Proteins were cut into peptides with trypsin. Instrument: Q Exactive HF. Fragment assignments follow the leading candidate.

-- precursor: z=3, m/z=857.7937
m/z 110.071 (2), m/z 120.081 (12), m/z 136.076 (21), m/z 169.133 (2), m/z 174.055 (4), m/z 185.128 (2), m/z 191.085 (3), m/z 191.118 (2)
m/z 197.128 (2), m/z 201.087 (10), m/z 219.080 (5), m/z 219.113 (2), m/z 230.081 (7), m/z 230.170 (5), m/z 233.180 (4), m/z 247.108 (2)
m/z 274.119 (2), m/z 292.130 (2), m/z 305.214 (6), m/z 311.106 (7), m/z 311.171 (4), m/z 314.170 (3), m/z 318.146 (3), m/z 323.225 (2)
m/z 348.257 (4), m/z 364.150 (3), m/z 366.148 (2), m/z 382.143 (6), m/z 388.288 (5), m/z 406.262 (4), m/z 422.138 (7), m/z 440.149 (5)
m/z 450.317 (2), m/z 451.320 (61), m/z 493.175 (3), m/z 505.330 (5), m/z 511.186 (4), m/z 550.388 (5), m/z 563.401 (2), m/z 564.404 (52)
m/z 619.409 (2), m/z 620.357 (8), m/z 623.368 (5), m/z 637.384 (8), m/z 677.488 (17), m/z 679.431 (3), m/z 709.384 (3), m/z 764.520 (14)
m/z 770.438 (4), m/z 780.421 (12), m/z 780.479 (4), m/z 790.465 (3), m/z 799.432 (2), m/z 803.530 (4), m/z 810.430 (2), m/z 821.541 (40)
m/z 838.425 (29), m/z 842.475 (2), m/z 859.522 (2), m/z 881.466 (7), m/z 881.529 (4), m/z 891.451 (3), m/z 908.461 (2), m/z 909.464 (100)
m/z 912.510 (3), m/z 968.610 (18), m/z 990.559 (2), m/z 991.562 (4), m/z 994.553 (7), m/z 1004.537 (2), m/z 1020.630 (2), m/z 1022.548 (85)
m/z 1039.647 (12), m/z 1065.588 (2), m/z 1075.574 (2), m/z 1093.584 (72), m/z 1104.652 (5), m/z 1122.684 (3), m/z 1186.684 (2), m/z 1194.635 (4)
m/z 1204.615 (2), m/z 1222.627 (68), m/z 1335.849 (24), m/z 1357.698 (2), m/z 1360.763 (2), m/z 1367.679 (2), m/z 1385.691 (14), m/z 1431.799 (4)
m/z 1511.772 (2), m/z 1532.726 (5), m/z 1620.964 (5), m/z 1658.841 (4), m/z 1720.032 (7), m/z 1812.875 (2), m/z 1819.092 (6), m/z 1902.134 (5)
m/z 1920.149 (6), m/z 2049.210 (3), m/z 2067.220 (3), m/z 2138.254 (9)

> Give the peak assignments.
y1 451.320, y2 564.404, y3 677.488, y4 764.520, y5 821.541, y6 968.610, y7 1039.647, y8 1186.684, b1 406.262, b2 505.330, b3 620.357, b4 838.425, b5 909.464, b6 1022.548, b7 1093.584, b8 1222.627, b9 1385.691, b10 1532.726, y5-H2O 803.530, y8-CH4SO 1122.684, b5-H2O 891.451, b6-H2O 1004.537, b7-H2O 1075.574, b8-H2O 1204.615, b9-H2O 1367.679, a4 810.430, a5 881.466, a6 994.553, a7 1065.588, a8 1194.635, a9 1357.698, internal AL 185.128, internal M(+15.99)A-CO 191.085, internal AF-CO 191.118, internal AE 201.087, internal M(+15.99)A 219.080, internal AF 219.113, internal FGS-H2O 274.119, internal FGS 292.130, internal YM(+15.99) 311.106, internal LAE 314.170, internal AEY 364.150, internal M(+15.99)AF 366.148, internal YM(+15.99)A 382.143, internal EYM(+15.99)-H2O 422.138, internal EYM(+15.99) 440.149, internal AEYM(+15.99) 511.186, Imm-F 120.081, Imm-Y 136.076, cleaved tag 305.214

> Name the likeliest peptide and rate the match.
(+304.21)-TVDW(+31.99)ALAEYM(+15.99)AFGSLLK(+304.21)
ID confidence: fairly confident, 90%

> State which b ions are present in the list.
b1, b2, b3, b4, b5, b6, b7, b8, b9 and b10.